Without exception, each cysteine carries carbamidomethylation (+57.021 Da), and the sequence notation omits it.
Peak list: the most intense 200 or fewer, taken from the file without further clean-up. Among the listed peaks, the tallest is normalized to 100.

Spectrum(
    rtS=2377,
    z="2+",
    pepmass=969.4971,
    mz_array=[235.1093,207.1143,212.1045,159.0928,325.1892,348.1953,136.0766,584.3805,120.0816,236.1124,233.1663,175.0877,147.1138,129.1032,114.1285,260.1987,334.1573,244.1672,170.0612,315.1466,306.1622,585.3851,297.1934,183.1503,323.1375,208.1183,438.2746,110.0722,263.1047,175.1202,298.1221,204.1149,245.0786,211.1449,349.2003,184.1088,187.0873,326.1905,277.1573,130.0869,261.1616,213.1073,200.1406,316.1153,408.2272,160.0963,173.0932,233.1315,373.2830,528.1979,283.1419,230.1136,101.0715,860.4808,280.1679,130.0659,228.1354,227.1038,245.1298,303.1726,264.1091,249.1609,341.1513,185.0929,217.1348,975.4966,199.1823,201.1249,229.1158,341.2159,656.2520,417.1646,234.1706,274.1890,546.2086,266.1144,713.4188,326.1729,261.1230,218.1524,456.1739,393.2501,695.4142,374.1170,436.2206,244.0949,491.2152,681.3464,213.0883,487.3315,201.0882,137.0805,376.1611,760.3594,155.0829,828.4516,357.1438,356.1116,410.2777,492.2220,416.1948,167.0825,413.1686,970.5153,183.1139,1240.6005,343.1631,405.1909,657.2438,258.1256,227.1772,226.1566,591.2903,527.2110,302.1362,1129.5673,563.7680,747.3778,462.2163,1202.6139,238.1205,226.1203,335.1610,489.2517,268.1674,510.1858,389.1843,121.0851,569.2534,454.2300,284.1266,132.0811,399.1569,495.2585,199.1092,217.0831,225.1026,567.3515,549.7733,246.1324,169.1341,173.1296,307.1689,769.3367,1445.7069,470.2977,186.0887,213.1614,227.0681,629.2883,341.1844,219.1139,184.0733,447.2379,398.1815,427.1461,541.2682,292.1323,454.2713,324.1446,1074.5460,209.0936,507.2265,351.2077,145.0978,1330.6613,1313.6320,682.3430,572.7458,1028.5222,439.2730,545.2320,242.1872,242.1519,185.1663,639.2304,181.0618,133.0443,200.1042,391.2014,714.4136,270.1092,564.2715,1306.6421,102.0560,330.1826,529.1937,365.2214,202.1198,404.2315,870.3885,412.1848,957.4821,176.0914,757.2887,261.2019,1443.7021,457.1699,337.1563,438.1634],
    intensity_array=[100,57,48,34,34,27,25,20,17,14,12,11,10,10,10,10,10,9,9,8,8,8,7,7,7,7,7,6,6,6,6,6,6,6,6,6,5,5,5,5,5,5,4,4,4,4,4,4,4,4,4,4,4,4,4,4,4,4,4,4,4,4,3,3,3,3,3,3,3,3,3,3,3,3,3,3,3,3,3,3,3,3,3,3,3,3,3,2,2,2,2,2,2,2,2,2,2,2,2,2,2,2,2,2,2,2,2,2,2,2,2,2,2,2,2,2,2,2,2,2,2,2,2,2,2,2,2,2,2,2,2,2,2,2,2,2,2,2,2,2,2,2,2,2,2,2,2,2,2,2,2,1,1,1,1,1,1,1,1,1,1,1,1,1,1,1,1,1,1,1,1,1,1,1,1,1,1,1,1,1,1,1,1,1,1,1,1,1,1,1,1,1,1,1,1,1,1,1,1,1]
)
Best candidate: AYLFWQTAEDEPNIIK
Estimated probability: 0.99
Close rivals: n/a
Modifications: none
Error: +11.6 ppm
Bonds covered: 11 of 15
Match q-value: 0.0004
Observed mass: 1936.980 Da
Order taken from the database: A1-Y2, Q6-E9
Annotated peaks: 101.0715 [imm(Q)]; 102.0560 [imm(E)]; 120.0816 [imm(F)]; 121.0851 [imm(F)+i]; 129.1032 [y1-18]; 130.0869 [y1-17]; 136.0766 [imm(Y)]; 137.0805 [imm(Y)+i]; 145.0978 [internal-TA-28]; 147.1138 [y1]; 155.0829 [internal-TA-18]; 159.0928 [imm(W)]; 160.0963 [imm(W)+i]; 173.0932 [internal-TA]; 184.1088 [internal-PN-28]; 199.1092 [internal-EP-28]; 199.1823 [internal-II-28]; 200.1406 [internal-NI-28]; 201.0882 [internal-AE]; 202.1198 [internal-QT-28]; 207.1143 [a2]; 208.1183 [a2+i]; 209.0936 [internal-EP-18]; 212.1045 [internal-PN]; 213.1073 [internal-PN+i]; 217.0831 [internal-ED-28]; 227.0681 [internal-ED-18]; 227.1038 [internal-EP]; 227.1772 [internal-II]; 228.1354 [internal-NI]; 230.1136 [internal-QT]; 233.1663 [internal-LF-28]; 234.1706 [internal-LF-28+i]; 235.1093 [b2]; 236.1124 [b2+i]; 242.1872 [y2-18]; 245.0786 [internal-ED]; 249.1609 [internal-YL-28]; 260.1987 [y2]; 261.1616 [internal-LF]; 261.2019 [y2+i]; 277.1573 [internal-YL]; 284.1266 [internal-TAE-18]; 302.1362 [internal-TAE]; 306.1622 [internal-FW-28]; 307.1689 [internal-FW-28+i]; 315.1466 [internal-WQ]; 316.1153 [internal-AED]; 325.1892 [internal-PNI]; 326.1905 [internal-PNI+i]; 330.1826 [b3-18]; 334.1573 [internal-FW]; 335.1610 [internal-FW+i]; 348.1953 [b3]; 349.2003 [b3+i]; 373.2830 [y3]; 416.1948 [internal-WQT]; 417.1646 [internal-TAED]; 438.2746 [internal-PNII]; 454.2300 [internal-EPNI]; 456.1739 [internal-DEPN]; 462.2163 [internal-FWQ]; 470.2977 [y4-17]; 487.3315 [y4]; 495.2585 [b4]; 567.3515 [y5-17]; 584.3805 [y5]; 585.3851 [y5+i]; 681.3464 [b5]; 695.4142 [y6-18]; 713.4188 [y6]; 828.4516 [y7]

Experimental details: Organisms in this study: Rattus norvegicus and Clonorchis sinensis. Experimental condition: time: adult stage. Digestion protease: trypsin. MS instrument: LTQ Orbitrap Elite.